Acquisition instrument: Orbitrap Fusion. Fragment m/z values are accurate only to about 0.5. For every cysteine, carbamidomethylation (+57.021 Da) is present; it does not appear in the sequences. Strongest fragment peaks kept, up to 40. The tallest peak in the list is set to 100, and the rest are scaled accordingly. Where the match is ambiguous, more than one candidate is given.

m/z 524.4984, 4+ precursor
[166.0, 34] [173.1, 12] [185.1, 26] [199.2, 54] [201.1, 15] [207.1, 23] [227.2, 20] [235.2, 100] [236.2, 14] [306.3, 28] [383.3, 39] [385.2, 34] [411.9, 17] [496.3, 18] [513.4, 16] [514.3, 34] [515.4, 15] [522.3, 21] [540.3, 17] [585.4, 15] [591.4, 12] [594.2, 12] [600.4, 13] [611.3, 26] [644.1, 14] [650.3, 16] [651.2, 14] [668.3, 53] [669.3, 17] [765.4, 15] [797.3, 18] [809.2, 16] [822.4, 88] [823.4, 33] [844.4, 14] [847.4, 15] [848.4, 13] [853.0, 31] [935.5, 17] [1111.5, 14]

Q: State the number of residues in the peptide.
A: The peptide has 19 residues.

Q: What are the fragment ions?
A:
* 185.1 = y1
* 306.3 = y5^2
* 385.2 = y3
* 496.3 = y4-H2O
* 514.3 = y4
* 515.4 = y4 13C
* 591.4 = b11-H2O^2
* 600.4 = b11^2
* 611.3 = y5
* 668.3 = y6
* 669.3 = y6 13C
* 797.3 = y7
* 847.4 = b8
* 853.0 = y15^2
* 1111.5 = y10

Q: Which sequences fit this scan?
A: GVPHPEDDHSQVEGPESLR(+10.01)
Confidence: very strong, 99%

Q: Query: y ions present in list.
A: y1, y3, y4, y5, y6, y7, y10 and y15.

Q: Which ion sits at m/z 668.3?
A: Assignment for m/z 668.3: y6, i.e. the last 6 residues (GPESLR), charge 1+.

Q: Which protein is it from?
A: Pyridoxal-dependent decarboxylase domain-containing protein 1 (PDXDC1, Q6P996), residues 770 to 788.

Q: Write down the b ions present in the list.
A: b8 and b11.